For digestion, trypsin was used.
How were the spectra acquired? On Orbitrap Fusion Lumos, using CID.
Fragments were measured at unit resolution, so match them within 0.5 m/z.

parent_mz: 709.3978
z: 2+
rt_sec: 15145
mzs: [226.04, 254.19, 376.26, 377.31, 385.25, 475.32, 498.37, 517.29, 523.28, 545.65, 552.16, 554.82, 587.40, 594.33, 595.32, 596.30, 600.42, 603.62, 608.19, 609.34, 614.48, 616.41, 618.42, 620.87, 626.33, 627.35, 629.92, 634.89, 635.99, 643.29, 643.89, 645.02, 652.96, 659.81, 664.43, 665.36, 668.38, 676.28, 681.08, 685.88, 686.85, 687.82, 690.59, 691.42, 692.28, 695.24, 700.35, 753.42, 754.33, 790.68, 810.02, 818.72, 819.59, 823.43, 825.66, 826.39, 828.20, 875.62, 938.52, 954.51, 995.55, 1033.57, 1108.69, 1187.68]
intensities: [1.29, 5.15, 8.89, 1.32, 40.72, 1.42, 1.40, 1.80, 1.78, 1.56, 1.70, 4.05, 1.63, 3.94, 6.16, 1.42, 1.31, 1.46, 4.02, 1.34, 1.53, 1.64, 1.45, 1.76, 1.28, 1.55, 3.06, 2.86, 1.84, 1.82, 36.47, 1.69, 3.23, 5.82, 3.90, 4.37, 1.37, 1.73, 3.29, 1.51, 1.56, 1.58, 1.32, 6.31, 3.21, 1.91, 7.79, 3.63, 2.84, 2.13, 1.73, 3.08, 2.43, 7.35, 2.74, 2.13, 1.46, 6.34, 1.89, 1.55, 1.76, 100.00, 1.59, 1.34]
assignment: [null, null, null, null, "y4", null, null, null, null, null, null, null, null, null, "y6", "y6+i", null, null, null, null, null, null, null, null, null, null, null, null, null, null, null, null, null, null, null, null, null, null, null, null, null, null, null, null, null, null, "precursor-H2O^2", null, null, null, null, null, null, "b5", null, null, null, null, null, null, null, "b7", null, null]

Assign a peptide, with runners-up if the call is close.
(+229.16)-SFPDFPIPGVL, 99%

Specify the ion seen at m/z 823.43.
Peak at m/z 823.43, assigned b5: the first 5 residues (SFPDF), charge 1+.

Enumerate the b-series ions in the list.
b5 and b7.

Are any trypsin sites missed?
Zero.

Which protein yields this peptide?
Adenine phosphoribosyltransferase (Aprt, P36972), residues 15 to 25 (other genes whose proteins hold it: 2).